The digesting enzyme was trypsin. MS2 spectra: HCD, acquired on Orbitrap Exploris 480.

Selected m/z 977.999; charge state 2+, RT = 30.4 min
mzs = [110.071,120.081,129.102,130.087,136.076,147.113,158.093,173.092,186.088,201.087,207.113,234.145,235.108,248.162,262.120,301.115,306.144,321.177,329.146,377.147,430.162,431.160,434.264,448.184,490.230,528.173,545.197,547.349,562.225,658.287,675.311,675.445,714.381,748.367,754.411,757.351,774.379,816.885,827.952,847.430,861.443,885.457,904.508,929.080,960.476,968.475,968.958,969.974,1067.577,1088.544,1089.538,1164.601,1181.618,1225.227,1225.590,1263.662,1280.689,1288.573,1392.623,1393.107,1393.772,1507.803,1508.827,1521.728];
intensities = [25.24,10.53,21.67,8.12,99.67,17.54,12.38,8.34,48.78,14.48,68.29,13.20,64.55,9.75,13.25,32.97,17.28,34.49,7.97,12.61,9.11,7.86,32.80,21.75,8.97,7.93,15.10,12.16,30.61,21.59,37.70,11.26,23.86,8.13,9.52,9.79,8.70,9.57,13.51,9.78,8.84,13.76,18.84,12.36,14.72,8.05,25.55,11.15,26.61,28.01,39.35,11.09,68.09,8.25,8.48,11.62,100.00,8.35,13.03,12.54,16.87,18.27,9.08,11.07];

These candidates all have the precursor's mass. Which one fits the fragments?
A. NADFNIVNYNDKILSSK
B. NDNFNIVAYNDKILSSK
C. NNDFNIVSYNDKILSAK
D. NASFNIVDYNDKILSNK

A

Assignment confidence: very strong
Labelled peaks: y1 (147.11) | y2 (234.15) | y3 (321.18) | y4 (434.26) | y5 (547.35) | y6 (675.45) | y8 (904.51) | y9 (1067.58) | y10 (1181.62) | y11 (1280.69) | y12 (1393.77) | y13 (1507.80) | y13++ (754.41) | y14++ (827.95) | y15++ (885.46) | b2 (186.09) | b3 (301.12) | b4 (448.18) | b5 (562.23) | b6 (675.31) | b7 (774.38) | b13 (1521.73) | y1-H2O (129.10) | y1-NH3 (130.09) | y10-NH3 (1164.60) | y11-NH3 (1263.66) | b4-NH3 (431.16) | b5-NH3 (545.20) | b6-NH3 (658.29) | b7-NH3 (757.35) | a2 (158.09) | internal-FN (262.12) | internal-DFN (377.15) | internal-DFNI (490.23) | imm(F) (120.08) | imm(Y) (136.08)